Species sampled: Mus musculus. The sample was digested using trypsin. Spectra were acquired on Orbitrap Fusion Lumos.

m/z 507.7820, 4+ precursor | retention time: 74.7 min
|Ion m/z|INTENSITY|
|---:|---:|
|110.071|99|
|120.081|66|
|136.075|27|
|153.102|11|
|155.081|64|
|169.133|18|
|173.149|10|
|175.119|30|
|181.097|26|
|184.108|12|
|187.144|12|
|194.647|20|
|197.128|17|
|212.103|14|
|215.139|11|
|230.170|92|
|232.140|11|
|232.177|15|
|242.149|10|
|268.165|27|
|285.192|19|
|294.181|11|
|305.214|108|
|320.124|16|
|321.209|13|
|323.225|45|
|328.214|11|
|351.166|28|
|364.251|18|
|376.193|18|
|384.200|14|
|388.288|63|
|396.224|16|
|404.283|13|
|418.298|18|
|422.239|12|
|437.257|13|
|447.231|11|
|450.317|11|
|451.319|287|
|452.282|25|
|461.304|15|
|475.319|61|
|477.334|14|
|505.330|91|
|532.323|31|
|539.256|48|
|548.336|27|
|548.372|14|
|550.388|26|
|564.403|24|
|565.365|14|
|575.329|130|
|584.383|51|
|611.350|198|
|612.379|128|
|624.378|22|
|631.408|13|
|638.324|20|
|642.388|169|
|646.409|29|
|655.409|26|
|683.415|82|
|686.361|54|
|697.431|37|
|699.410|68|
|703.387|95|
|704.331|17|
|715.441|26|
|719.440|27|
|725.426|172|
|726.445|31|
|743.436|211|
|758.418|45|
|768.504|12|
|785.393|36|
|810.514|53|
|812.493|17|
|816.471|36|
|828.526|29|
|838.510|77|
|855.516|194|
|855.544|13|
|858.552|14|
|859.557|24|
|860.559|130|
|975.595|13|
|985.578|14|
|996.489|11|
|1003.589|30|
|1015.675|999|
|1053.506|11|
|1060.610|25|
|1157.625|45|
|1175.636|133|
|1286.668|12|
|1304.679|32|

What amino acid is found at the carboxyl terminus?
K, that is, lysine.

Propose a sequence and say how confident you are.
[TMTpro]-SLHTLFGDELC[Carbamidomethyl]K[TMTpro]
Estimated probability: 99%

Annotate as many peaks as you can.
y1	451.319
y2	611.350
b2	505.330
b3	642.388
b4	743.436
b6	1003.589
b7	1060.610
b8	1175.636
b9	1304.679
b3-H2O	624.378
b4-H2O	725.426
b5-H2O	838.510
b6-H2O	985.578
b8-H2O	1157.625
b9-H2O	1286.668
a1	364.251
a2	477.334
a4	715.441
a6	975.595
internal FGD	320.124
Imm-H	110.071
Imm-F	120.081
cleaved tag	305.214

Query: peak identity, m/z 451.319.
It is y1 at m/z 451.319: the last residue (K), charge 1+.